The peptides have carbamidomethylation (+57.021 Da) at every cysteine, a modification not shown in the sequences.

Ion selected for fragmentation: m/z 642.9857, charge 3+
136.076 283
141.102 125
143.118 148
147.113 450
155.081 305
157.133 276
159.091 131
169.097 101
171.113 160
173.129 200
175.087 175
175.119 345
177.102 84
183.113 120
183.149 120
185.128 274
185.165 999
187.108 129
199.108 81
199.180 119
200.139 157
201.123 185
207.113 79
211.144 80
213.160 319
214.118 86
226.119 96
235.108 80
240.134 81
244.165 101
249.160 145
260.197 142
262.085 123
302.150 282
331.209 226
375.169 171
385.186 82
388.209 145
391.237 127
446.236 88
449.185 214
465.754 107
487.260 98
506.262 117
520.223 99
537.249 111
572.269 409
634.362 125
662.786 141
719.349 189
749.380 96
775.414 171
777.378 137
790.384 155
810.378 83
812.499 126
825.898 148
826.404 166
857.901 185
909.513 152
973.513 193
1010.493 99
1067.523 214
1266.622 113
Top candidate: VIPGFM[+15.9949]AQGGGFDKDMLK
Confidence: very strong, 99%
Molecular formula: C86H135N21O25S2 | Monoisotopic mass: 1925.9379 Da | Backbone bonds with an ion: 10 of 17 | Protein: Peptidyl-prolyl cis-trans isomerase (rotA, B6EIB9) | Location: 67-84 | Protein's organism: Aliivibrio salmonicida | Observed mass: 1925.935 Da | Stretches of unproven order: V1-I2, P3-M6, A7-Q8, G10-F12
Labelled peaks:
136.076 283 ?
141.102 125 ?
143.118 148 ?
147.113 450 y(1)
155.081 305 ?
157.133 276 ?
159.091 131 ?
169.097 101 ?
171.113 160 ?
173.129 200 ?
175.087 175 ?
175.119 345 ?
177.102 84 ?
183.113 120 ?
183.149 120 ?
185.128 274 ?
185.165 999 a(2)
187.108 129 ?
199.108 81 ?
199.180 119 ?
200.139 157 ?
201.123 185 ?
207.113 79 ?
211.144 80 ?
213.160 319 b(2)
214.118 86 ?
226.119 96 ?
235.108 80 ?
240.134 81 ?
244.165 101 ?
249.160 145 ?
260.197 142 y(2)
262.085 123 ?
302.150 282 int. PGF
331.209 226 ?
375.169 171 int. KDM
385.186 82 ?
388.209 145 ?
391.237 127 y(3)
446.236 88 ?
449.185 214 int. PGFM[+15.9949]
465.754 107 ?
487.260 98 ?
506.262 117 y(4)
520.223 99 int. PGFM[+15.9949]A
537.249 111 ?
572.269 409 y(16)+++
634.362 125 y(5)
662.786 141 ?
719.349 189 ?
749.380 96 y(6)
775.414 171 ?
777.378 137 ?
790.384 155 ?
810.378 83 ?
812.499 126 ?
825.898 148 y(16)-CH4SO++
826.404 166 y(16)-CH4SO++ M+1
857.901 185 y(16)++
909.513 152 ?
973.513 193 ?
1010.493 99 y(9)
1067.523 214 y(10)
1266.622 113 y(12)

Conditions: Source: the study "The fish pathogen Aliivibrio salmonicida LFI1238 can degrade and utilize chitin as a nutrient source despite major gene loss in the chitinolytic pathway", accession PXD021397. Organism of origin: Aliivibrio salmonicida LFI1238. Experimental condition: strain: LFI1238; medium: minimal medium with 1% beta-chitin as sole carbon source; time: mid-exponential phase. Protein digestion was performed with trypsin. MS instrument: Q Exactive | fragmentation: HCD.